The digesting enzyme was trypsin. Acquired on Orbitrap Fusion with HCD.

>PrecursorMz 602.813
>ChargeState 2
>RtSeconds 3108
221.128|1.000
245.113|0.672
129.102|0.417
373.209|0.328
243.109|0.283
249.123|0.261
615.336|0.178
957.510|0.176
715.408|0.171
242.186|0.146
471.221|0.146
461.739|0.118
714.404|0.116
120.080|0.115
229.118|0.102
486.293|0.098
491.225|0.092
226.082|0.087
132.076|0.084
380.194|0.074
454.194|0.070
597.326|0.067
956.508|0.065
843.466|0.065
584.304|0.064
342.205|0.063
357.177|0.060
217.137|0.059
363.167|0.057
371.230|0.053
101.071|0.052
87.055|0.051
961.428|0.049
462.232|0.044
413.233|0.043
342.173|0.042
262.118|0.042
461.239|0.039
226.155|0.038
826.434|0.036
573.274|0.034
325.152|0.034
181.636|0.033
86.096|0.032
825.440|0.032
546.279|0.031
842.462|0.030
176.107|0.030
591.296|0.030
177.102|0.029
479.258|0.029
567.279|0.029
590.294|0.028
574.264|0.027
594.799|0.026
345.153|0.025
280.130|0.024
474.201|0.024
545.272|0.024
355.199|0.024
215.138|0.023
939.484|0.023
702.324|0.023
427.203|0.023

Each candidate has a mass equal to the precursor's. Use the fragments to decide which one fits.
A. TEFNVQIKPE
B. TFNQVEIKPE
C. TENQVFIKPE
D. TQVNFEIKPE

TFNQVEIKPE, labeled B.

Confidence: high
Peak annotations: {"imm L/I": 86.096, "imm N": 87.055, "imm Q": 101.071, "imm F": 120.080, "a2": 221.128, "internal KP": 226.155, "internal VE": 229.118, "internal IK": 242.186, "internal NQ": 243.109, "y2": 245.113, "b2": 249.123, "internal FN": 262.118, "internal VEI": 342.205, "b3-H2O": 345.153, "y3-H2O": 355.199, "internal QVE": 357.177, "b3": 363.167, "internal EIK": 371.230, "y3": 373.209, "internal NQVE": 471.221, "b4-NH3": 474.201, "y4": 486.293, "b4": 491.225, "b5": 590.294, "y5-H2O": 597.326, "y5": 615.336, "y6": 714.404, "y7-NH3": 825.440, "y7": 842.462, "y8-NH3": 939.484, "y8": 956.508}